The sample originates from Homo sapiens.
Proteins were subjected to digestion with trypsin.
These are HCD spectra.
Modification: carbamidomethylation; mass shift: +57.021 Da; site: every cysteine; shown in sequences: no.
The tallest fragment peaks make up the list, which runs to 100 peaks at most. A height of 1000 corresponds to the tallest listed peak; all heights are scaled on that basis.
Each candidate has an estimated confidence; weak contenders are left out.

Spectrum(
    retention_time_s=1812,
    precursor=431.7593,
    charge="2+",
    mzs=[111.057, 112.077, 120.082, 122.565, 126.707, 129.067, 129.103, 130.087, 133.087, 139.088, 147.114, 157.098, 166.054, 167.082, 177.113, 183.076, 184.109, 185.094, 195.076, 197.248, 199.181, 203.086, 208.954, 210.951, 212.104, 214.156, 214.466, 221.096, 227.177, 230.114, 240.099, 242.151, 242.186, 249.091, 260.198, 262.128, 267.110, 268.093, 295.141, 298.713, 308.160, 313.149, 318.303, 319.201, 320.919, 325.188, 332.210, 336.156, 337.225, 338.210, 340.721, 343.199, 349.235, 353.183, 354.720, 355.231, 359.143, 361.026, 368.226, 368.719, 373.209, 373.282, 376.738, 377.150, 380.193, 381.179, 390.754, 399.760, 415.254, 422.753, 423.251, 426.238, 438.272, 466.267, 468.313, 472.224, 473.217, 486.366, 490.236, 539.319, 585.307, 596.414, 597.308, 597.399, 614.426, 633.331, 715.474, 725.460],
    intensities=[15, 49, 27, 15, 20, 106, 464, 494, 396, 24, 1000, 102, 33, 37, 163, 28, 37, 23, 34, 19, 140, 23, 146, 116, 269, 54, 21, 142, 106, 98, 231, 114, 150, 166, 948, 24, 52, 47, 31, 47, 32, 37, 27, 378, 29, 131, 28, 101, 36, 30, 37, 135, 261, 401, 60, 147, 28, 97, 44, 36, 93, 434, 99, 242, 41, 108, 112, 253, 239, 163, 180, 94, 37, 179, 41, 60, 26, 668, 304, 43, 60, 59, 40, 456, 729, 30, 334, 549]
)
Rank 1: M[Oxidation]TQLILK
Conf.: near certain
Theoretical neutral mass: 861.4994 Da
Precursor error: +5.4 ppm
Explained intensity: 62%
Cleavages seen: 6 of 6
Neutral mass: 861.504 Da
Explained peaks: {"y1 +K": 147.114, "y2 +L": 260.198, "y3 +I": 373.282, "y4 +L": 486.366, "y5 +Q": 614.426, "y6 +T": 715.474, "b2 +M[Oxidation]T": 249.091, "b3 +Q": 377.150, "b4 +L": 490.236, "y1-H2O": 129.103, "y1-NH3": 130.087, "y2-H2O": 242.186, "y5-NH3": 597.399, "y6-H2O 2+": 349.235, "b2-CH4SO": 185.094, "b3-CH4SO": 313.149, "b3-H2O": 359.143, "b4-CH4SO": 426.238, "b4-H2O": 472.224, "b5-CH4SO": 539.319, "b5-H2O": 585.307, "a2": 221.096, "parent-CH4SO 2+": 399.760, "parent-H2O 2+": 422.753, "internal-LI-CO": 199.181, "internal-TQ-H2O": 212.104, "internal-QL-CO": 214.156, "internal-LI": 227.177, "internal-TQ": 230.114, "internal-QL": 242.151, "internal-TQL-H2O": 325.188, "internal-TQL": 343.199}